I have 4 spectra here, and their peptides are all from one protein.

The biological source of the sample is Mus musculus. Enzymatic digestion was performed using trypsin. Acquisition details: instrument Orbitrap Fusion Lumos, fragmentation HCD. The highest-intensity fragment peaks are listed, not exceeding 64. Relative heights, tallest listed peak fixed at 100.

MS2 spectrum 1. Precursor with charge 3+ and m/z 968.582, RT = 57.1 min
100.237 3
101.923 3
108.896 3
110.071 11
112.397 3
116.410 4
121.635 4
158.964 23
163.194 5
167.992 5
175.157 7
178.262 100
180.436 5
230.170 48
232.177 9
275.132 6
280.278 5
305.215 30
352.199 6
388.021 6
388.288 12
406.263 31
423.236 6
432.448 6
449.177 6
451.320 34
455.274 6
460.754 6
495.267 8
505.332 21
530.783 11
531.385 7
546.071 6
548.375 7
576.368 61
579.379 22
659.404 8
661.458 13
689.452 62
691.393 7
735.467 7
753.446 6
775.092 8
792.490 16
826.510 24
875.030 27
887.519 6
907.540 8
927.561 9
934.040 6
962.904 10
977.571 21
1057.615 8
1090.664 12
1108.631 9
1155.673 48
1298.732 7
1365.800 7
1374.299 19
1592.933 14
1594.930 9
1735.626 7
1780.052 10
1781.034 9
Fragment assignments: y1 = 451.320, y2 = 579.379, y4 = 735.467, y5 = 792.490, y7 = 977.571, y8 = 1090.664, y11++ = 875.030, b1 = 406.263, b2 = 505.332, b3 = 576.368, b4 = 689.452, b5 = 826.510, b6 = 927.561, b8 = 1155.673, b10++ = 691.393, b11++ = 907.540, b6-H2O++ = 455.274, a3 = 548.375, a4 = 661.458, prec-NH3+++ = 962.904, internal-IHT = 352.199, internal-AIHT = 423.236, internal-PEK[TMTpro] = 659.404, imm. H = 110.071, whole tag = 305.215
Best hit: [TMTpro]-TVAIHTLDPEK[TMTpro]LGQGGVQK[TMTpro] [0.99]

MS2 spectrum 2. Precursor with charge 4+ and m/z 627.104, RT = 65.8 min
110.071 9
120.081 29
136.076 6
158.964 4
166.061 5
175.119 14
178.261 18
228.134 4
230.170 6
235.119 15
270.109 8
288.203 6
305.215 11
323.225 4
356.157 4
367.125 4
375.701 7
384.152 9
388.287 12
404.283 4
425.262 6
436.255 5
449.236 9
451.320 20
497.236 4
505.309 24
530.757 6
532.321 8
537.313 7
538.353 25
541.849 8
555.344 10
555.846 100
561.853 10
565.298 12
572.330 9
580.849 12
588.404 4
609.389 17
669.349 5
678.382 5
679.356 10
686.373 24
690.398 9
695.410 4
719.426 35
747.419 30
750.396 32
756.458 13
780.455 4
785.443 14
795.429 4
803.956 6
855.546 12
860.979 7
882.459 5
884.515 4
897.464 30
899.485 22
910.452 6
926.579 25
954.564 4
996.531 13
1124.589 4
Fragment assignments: y1 = 175.119, y2 = 288.203, y3 = 425.262, y4 = 572.330, y5 = 686.373, y6 = 785.443, y7 = 899.485, b1 = 436.255, b2 = 565.298, b3 = 678.382, b4++ = 555.846, b7++ = 690.398, b8++ = 747.419, b9++ = 803.956, b10++ = 860.979, y5-NH3 = 669.349, y7-NH3 = 882.459, internal-NL = 228.134, internal-PGD = 270.109, internal-PGDN = 384.152, internal-PGDNL = 497.236, imm. H = 110.071, imm. F = 120.081, whole tag = 305.215
Best hit: [TMTpro]-MELK[TMTpro]PGDNLNVNFHLR [0.99]

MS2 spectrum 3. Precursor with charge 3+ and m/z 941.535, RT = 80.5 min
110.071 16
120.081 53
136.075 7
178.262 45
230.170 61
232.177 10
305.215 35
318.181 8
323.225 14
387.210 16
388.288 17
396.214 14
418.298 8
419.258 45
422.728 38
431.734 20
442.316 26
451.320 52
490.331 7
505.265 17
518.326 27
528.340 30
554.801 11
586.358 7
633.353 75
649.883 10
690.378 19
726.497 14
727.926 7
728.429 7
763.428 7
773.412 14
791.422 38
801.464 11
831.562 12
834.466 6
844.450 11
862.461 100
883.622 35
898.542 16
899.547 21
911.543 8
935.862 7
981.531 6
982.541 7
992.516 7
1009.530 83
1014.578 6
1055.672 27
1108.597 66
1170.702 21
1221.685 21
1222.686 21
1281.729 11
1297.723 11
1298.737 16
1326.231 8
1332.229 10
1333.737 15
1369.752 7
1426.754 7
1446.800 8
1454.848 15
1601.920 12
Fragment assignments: y1 = 451.320, y2 = 883.622, y2++ = 442.316, y4 = 1055.672, y4++ = 528.340, y5 = 1170.702, y6++ = 649.883, y8 = 1454.848, y8++ = 727.926, y9 = 1601.920, y9++ = 801.464, b1 = 419.258, b2 = 518.326, b3 = 633.353, b4 = 690.378, b5 = 791.422, b6 = 862.461, b7 = 1009.530, b8 = 1108.597, b9 = 1221.685, y6-NH3 = 1281.729, y11-H2O++ = 898.542, b5-H2O = 773.412, b6-H2O = 844.450, a2 = 490.331, a5 = 763.428, a6 = 834.466, a7 = 981.531, prec-NH3+++ = 935.862, internal-AFV = 318.181, imm. F = 120.081, whole tag = 305.215, y8++ iso1 = 728.429, a7 iso1 = 982.541, b9 iso1 = 1222.686
Best hit: [TMTpro]-NVDGTAFVIFGVQDGDK[TMTpro]K[TMTpro] [0.99]

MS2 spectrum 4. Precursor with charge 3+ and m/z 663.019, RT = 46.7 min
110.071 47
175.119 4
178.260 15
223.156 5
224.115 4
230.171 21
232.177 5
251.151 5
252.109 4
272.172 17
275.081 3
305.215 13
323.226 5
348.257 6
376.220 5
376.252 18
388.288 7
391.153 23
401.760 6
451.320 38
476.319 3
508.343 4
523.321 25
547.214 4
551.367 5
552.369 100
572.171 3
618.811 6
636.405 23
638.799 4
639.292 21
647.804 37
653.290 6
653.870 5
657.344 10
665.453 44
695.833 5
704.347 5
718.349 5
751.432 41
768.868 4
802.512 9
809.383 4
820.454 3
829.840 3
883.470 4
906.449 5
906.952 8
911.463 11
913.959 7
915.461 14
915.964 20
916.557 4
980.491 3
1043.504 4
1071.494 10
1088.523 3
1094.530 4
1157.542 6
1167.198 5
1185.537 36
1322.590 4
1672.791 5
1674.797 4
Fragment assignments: y1 = 451.320, y2 = 552.369, y3 = 665.453, y4 = 802.512, y4++ = 401.760, y5 = 916.557, y7++ = 618.811, b1 = 376.252, b2 = 523.321, b3 = 636.405, b4 = 751.432, b5 = 911.463, b6 = 1071.494, b7 = 1185.537, b8 = 1322.590, b9++ = 718.349, b10++ = 768.868, b8-NH3++ = 653.290, a1 = 348.257, a5 = 883.470, a6 = 1043.504, a7 = 1157.542, prec-NH3+++ = 657.344, internal-HI-CO = 223.156, internal-NH-CO = 224.115, internal-HI = 251.151, internal-NH = 252.109, internal-C[Carbamidomethyl]N = 275.081, internal-C[Carbamidomethyl]C[Carbamidomethyl]NH = 572.171, imm. H = 110.071, whole tag = 305.215
Best hit: [TMTpro]-AFIDC[Carbamidomethyl]C[Carbamidomethyl]NHITK[TMTpro] [0.99]

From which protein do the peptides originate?
Complement C3 (C3, P01027).